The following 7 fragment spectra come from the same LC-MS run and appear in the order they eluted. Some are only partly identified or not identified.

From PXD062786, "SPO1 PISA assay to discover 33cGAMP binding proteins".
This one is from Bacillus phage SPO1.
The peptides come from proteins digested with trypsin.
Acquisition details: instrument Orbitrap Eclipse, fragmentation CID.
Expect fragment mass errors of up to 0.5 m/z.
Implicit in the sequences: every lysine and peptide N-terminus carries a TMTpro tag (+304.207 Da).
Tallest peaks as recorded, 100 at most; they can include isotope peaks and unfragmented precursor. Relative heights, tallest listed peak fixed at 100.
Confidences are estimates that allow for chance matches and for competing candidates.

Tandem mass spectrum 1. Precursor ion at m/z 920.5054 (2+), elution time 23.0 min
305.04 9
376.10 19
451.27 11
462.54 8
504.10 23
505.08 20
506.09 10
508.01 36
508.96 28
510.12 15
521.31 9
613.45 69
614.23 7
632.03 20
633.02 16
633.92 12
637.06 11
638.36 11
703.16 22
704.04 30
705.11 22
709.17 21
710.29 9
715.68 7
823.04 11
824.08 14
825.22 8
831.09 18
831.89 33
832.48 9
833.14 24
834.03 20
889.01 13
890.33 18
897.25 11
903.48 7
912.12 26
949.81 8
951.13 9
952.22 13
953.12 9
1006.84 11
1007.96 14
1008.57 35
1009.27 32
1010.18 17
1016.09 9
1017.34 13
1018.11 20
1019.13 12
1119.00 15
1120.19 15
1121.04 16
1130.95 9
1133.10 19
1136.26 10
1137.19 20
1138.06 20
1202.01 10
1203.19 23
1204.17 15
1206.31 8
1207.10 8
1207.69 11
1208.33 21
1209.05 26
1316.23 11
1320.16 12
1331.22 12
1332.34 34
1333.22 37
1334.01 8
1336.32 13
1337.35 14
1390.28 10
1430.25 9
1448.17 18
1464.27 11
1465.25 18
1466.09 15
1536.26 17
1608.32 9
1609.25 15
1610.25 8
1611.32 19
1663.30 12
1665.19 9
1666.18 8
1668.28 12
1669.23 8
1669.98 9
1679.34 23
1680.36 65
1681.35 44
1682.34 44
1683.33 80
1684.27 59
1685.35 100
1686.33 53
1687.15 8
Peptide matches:
- AQQAQGGANAEGK isolated at M+2: likely, 70%
- none of these: unlikely, 30%
Interpreted peaks: {"508.01": "y2", "504.10": "b2", "703.16": "b4", "632.03": "b3", "376.10": "b1", "831.09": "b5", "637.06": "y3", "451.27": "y1", "1206.31": "y10"}

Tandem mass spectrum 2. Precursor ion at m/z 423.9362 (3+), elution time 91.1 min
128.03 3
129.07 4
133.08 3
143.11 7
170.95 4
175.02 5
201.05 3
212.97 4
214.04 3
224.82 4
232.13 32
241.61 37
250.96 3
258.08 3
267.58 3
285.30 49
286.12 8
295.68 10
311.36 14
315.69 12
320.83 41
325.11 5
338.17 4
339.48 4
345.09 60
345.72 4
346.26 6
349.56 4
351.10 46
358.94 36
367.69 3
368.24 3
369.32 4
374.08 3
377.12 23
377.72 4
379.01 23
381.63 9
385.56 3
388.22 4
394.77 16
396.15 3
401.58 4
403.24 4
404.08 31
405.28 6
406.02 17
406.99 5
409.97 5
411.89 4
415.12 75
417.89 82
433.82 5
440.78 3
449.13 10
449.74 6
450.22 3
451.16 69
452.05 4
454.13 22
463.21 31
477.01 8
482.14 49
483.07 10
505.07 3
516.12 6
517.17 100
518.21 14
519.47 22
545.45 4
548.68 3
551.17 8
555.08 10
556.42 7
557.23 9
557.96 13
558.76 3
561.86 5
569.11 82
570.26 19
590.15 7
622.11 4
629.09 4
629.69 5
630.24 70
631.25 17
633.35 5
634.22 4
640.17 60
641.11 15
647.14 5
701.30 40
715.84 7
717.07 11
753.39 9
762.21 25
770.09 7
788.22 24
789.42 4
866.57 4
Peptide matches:
- VLLASHLGR: confident, 99%
PTMs: only the fixed ones
Interpreted peaks: {"517.17": "b2", "569.11": "y5", "417.89": "p-H2O 3+", "630.24": "b3", "345.09": "y3", "640.17": "y6", "285.30": "y5 2+", "482.14": "y4", "351.10": "b4 2+", "320.83": "y6 2+", "701.30": "b4", "241.61": "y4 2+", "232.13": "y2", "404.08": "b1", "463.21": "b6 2+", "788.22": "b5", "377.12": "y7 2+", "454.13": "b6-H2O 2+", "519.47": "b7 2+", "570.26": "y5 M+1", "631.25": "b3 M+1", "394.77": "b5 2+", "641.11": "y6 M+1", "518.21": "b2 M+1", "315.69": "b3 2+", "483.07": "y4 M+1", "753.39": "y7", "175.02": "y1", "789.42": "b5 M+1"}

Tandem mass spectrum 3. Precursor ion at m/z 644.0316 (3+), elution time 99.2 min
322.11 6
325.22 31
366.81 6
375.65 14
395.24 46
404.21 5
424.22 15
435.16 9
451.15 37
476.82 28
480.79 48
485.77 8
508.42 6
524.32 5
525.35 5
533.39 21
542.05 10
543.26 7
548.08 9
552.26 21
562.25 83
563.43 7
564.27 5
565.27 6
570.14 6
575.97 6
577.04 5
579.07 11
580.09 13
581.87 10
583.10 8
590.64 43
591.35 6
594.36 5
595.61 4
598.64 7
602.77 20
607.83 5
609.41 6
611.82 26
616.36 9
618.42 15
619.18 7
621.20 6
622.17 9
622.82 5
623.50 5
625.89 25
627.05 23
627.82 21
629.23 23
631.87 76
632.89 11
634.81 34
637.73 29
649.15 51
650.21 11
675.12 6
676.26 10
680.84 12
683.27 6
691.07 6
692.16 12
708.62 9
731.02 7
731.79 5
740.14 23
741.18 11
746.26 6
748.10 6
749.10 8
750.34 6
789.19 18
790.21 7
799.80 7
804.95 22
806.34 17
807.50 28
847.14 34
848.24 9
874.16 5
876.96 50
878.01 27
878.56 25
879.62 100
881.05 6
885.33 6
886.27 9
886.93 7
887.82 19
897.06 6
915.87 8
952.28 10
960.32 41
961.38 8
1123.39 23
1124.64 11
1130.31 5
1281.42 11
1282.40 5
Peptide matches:
- AAEN[Deamidated]GVLYGTPTK: probable, 90%
PTMs: deamidation on N4
Interpreted peaks: {"562.25": "b8 2+", "649.15": "y3", "480.79": "b7 2+", "590.64": "b9 2+", "960.32": "b7", "451.15": "y1", "847.14": "b6", "325.22": "y3 2+", "807.50": "y5", "740.14": "b12 2+", "1123.39": "b8", "552.26": "y2", "424.22": "b6 2+", "375.65": "y4 2+", "680.84": "b11-H2O 2+", "1281.42": "b10", "650.21": "y3 M+1", "581.87": "b9-H2O 2+", "542.05": "y7 2+", "848.24": "b6 M+1", "548.08": "a3", "961.38": "b7 M+1", "485.77": "y6 2+", "691.07": "b4", "748.10": "b5", "1282.40": "b10 M+1"}

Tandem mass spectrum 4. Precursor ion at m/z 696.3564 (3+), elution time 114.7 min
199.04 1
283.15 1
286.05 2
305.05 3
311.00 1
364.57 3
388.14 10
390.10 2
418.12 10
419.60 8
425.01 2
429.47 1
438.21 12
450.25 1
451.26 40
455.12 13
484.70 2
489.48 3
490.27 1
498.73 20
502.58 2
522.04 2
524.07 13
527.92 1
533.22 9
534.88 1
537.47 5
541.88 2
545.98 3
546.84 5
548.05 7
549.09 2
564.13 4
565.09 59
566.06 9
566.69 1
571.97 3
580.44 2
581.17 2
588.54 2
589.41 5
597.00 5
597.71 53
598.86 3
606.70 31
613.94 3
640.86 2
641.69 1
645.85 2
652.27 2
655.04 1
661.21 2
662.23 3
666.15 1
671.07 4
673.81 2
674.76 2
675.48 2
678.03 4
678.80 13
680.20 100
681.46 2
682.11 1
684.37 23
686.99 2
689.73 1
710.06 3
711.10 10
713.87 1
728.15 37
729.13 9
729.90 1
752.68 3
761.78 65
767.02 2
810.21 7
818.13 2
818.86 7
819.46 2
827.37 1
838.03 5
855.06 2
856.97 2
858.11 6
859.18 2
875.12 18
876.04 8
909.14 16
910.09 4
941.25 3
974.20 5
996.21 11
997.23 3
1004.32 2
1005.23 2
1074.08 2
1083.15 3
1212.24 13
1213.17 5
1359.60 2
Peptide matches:
- LAM[Dioxidation]DAASSEFYNK: probable, 90%
PTMs: dioxidation on M3
Interpreted peaks: {"680.20": "b10 2+", "761.78": "b11 2+", "565.09": "y2", "597.71": "b9-H2O 2+", "451.26": "y1", "728.15": "y3", "606.70": "b9 2+", "498.73": "b7 2+", "875.12": "y4", "909.14": "b6", "1212.24": "b9", "455.12": "b6 2+", "438.21": "y4 2+", "996.21": "b7", "711.10": "y3-NH3", "418.12": "b1", "729.13": "y3 M+1", "533.22": "b8-H2O 2+", "566.06": "y2 M+1", "876.04": "y4 M+1", "548.05": "y2-NH3", "818.86": "b12 2+", "1213.17": "b9 M+1", "838.03": "b5", "671.07": "b10-H2O 2+", "910.09": "b6 M+1", "997.23": "b7 M+1", "752.68": "b11-H2O 2+", "364.57": "y3 2+", "1083.15": "b8", "545.98": "y6 2+", "549.09": "y2-NH3 M+1", "1004.32": "y5", "1005.23": "y5 M+1"}

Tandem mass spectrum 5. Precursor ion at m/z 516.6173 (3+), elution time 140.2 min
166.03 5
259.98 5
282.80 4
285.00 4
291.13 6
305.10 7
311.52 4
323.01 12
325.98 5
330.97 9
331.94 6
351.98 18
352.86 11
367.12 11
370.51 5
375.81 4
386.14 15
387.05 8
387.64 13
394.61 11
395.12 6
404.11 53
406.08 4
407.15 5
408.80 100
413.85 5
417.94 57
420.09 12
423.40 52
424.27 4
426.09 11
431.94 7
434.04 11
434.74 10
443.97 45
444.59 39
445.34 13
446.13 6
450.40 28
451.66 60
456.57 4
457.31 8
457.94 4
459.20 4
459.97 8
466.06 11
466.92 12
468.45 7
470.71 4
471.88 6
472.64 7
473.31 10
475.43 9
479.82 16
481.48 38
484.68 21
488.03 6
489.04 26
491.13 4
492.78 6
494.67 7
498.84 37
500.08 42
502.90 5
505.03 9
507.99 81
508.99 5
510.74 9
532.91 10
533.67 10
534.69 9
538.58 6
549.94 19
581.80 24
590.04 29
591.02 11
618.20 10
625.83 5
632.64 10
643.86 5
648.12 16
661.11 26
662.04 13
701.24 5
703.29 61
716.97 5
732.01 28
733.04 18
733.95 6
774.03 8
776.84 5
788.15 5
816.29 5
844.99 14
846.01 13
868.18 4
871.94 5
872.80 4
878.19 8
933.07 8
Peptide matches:
- GEVIIAQFTEH: confident, 99%
PTMs: only the fixed ones
Specificity: one end was not made by the enzyme
Interpreted peaks: {"408.80": "b5 2+", "507.99": "b7 2+", "703.29": "b4", "423.40": "y7 2+", "443.97": "b6 2+", "590.04": "b3", "732.01": "y6", "661.11": "y5", "581.80": "b8 2+", "479.82": "y8 2+", "386.14": "y3", "662.04": "y5 M+1", "591.02": "b3 M+1", "532.91": "y4", "330.97": "y5 2+", "510.74": "p-H2O 3+", "816.29": "b5", "491.13": "b2", "285.00": "y2"}

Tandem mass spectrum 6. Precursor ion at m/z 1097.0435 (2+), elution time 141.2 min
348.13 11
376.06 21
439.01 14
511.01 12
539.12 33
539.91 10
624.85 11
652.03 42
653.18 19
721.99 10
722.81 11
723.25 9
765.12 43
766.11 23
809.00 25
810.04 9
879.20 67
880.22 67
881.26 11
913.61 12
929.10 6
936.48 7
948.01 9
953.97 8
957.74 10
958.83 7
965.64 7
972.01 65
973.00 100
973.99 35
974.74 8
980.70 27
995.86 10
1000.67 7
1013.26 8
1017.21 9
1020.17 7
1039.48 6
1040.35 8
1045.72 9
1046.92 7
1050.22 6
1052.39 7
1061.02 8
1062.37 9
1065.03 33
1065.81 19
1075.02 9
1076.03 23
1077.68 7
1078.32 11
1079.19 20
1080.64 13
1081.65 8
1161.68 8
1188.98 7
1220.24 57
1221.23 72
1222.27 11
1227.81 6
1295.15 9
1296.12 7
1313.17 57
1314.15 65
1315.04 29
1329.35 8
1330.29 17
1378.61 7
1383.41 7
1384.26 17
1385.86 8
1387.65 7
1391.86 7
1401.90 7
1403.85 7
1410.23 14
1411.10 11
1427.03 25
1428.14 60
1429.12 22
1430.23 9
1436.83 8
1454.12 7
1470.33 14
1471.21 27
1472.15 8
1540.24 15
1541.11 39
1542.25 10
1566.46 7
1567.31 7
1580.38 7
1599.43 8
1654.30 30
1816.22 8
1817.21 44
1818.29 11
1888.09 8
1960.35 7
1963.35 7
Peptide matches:
- AYLLNPEDYSPGETYR isolated at M+1: confident, 98%
PTMs: only the fixed ones
Interpreted peaks: {"879.20": "b5", "972.01": "y8", "1313.17": "y11", "1220.24": "b8", "765.12": "b4", "652.03": "b3", "539.12": "b2", "809.00": "y7", "766.11": "b4 M+1", "376.06": "b1", "653.18": "b3 M+1", "1540.24": "y13", "1470.33": "b10", "1410.23": "y12-NH3", "439.01": "y3", "511.01": "a2", "1411.10": "y12-NH3 M+1", "624.85": "y5", "721.99": "y6", "810.04": "y7 M+1", "1295.15": "y11-H2O", "953.97": "y8-H2O", "1383.41": "b9"}

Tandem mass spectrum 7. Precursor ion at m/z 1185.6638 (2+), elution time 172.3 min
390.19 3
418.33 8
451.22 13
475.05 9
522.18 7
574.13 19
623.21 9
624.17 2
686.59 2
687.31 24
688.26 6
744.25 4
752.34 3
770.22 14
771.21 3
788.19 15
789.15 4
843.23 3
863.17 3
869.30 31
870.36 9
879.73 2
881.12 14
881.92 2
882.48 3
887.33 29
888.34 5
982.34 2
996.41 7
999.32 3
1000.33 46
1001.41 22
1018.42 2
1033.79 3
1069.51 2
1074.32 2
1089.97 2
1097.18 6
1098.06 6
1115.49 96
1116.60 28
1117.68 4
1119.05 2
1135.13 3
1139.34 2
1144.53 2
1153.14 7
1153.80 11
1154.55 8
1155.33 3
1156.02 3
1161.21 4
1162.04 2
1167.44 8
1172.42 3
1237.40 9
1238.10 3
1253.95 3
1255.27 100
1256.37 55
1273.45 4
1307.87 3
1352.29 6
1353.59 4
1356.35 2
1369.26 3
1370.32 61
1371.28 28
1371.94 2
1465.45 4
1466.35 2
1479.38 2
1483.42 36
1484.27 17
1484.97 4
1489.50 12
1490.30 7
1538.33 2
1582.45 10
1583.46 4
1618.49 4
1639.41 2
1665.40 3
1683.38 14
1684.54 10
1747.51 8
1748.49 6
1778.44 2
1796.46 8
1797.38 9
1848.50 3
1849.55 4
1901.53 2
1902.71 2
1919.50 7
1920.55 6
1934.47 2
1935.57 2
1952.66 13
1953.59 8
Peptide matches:
- IGVLTVLN[Deamidated]GTTDEETAK: confident, 99%
PTMs: deamidation on N8
Interpreted peaks: {"1255.27": "y9", "1115.49": "b8", "1370.32": "y10", "1256.37": "y9 M+1", "1000.33": "b7", "1483.42": "y11", "869.30": "b6-H2O", "887.33": "b6", "1116.60": "b8 M+1", "1371.28": "y10 M+1", "687.31": "b4", "1001.41": "b7 M+1", "574.13": "b3", "1484.27": "y11 M+1", "788.19": "b5", "881.12": "y5", "1683.38": "y13", "770.22": "b5-H2O", "451.22": "y1", "1952.66": "y16", "1489.50": "b12", "1582.45": "y12", "1684.54": "y13 M+1", "1237.40": "y9-H2O", "475.05": "b2", "623.21": "y3", "870.36": "b6-H2O M+1", "1154.55": "b9-H2O", "1953.59": "y16 M+1", "1747.51": "b14", "522.18": "y2", "1748.49": "b14 M+1", "1097.18": "y7", "688.26": "b4 M+1", "1352.29": "y10-H2O", "888.34": "b6 M+1", "1583.46": "y12 M+1", "1273.45": "b10", "1465.45": "y11-H2O", "1618.49": "b13", "1849.55": "b15 M+1", "789.15": "b5 M+1", "863.17": "y5-H2O", "771.21": "b5-H2O M+1", "1848.50": "b15", "1665.40": "y13-H2O", "1172.42": "b9", "624.17": "y3 M+1", "881.92": "y5 M+1", "1356.35": "b11-H2O", "982.34": "b7-H2O"}